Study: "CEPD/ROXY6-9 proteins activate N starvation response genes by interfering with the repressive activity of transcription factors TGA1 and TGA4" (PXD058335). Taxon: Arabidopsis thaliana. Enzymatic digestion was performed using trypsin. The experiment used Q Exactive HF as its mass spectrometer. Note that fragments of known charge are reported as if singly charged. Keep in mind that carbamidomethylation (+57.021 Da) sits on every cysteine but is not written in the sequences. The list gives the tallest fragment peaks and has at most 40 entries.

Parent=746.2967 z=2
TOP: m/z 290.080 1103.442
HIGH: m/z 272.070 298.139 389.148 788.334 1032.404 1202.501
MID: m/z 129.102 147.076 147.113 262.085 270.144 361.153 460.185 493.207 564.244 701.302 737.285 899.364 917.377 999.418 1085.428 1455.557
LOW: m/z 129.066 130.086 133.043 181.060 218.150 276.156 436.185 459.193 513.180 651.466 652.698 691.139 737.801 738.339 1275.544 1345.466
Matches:
#1 (fo)-TCVADESHAGCEK (very likely, 85%)
#2 T(fo)CVADESHAGCEK (long shot, 5%)
The site of the modification is ambiguous.
PTMs: formylation on the N-terminus
Molecular formula: C57H90N18O25S2
Monoisotopic mass: 1490.5766 Da
Bonds covered: 11 of 12
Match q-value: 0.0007
Fragment annotation (best match): internal AG 129.066, y1-H2O+ 129.102, y1-NH3+ 130.086, imm C(cam) 133.043, y1+ 147.113, a2+ 262.085, b2-H2O+ 272.070, y2+ 276.156, b2+ 290.080, a3+ 361.153, b3+ 389.148, y3+ 436.185, y8++ 459.193, b4+ 460.185, y4+ 493.207, y5+ 564.244, y6+ 701.302, parent-H2O++ 737.285, y7+ 788.334, y8-H2O+ 899.364, y8+ 917.377, y9+ 1032.404, y10-H2O+ 1085.428, y10+ 1103.442, y11+ 1202.501, b12+ 1345.466